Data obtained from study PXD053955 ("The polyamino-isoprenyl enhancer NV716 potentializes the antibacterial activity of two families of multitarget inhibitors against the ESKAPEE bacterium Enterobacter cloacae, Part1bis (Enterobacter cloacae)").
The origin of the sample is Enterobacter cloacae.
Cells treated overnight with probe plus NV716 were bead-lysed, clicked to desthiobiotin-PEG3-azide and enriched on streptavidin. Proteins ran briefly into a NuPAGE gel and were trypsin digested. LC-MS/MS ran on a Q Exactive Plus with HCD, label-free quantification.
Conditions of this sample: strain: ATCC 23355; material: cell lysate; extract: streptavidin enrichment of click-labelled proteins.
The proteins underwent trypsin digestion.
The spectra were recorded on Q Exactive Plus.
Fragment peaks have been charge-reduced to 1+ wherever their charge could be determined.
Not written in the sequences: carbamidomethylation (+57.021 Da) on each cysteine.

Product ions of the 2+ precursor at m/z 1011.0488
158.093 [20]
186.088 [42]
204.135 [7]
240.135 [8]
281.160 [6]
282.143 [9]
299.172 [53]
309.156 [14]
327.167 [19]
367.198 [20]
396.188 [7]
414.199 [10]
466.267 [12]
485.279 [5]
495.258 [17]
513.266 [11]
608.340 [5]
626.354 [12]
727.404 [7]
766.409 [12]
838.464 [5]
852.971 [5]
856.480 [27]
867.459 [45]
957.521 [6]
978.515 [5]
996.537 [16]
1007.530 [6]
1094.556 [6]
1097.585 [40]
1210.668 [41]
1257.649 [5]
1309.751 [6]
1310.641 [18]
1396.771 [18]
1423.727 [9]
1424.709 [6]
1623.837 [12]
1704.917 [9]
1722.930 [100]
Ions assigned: nothing assigned
Assignment: no peptide assigned